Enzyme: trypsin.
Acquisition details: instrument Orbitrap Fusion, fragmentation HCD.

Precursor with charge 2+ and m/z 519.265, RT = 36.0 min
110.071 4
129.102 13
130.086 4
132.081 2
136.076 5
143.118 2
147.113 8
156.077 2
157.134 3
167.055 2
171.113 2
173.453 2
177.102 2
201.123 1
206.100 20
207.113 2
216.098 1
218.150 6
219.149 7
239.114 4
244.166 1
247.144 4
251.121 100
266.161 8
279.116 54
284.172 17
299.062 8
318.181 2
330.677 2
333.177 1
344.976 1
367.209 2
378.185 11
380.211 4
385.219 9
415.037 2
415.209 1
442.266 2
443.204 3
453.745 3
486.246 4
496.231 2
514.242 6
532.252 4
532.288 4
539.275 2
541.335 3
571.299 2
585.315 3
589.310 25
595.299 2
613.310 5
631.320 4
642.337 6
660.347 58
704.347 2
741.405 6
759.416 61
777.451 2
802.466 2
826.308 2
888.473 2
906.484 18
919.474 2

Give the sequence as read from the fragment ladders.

In neutral form, the 2+ precursor at m/z 519.265 has a mass of 1036.515 Da.

Reading the y ions from the C-terminus, with water plus a proton (19.018) as the start:
y1 147.113: +128.095 = K
y2 284.172: +137.059 = H
y3 385.219: +101.047 = T
y4 532.288: +147.069 = F
y5 589.310: +57.022 = G
y6 660.347: +71.037 = A
y7 759.416: +99.069 = V
y8 906.484: +147.068 = F
MH+ minus the last y ion: 131.04 = M

For the b series, read from the N-terminus and start from a proton (1.007):
b2 279.116: +278.109 = a gap that fits D + Y, or F + M (order open)
b3 378.185: +99.069 = V

The matched sequence, MFVAGFTHK, has a theoretical mass of 1036.516 Da.

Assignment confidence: 99%
Assignments: 110.071 Imm-H, 129.102 y1-H2O+, 130.086 y1-NH3+, 143.118 int(VA-CO), 147.113 y1+, 171.113 int(VA), 219.149 int(FV-CO), 239.114 int(TH), 247.144 int(FV), 251.121 a2+, 266.161 y2-H2O+, 279.116 b2+, 284.172 y2+, 318.181 int(FVA), 330.677 y6++, 367.209 y3-H2O+, 378.185 b3+, 380.211 y7++, 385.219 y3+, 443.204 int(GFTH), 453.745 y8++, 532.288 y4+, 571.299 y5-H2O+, 589.310 y5+, 642.337 y6-H2O+, 660.347 y6+, 741.405 y7-H2O+, 759.416 y7+, 888.473 y8-H2O+, 906.484 y8+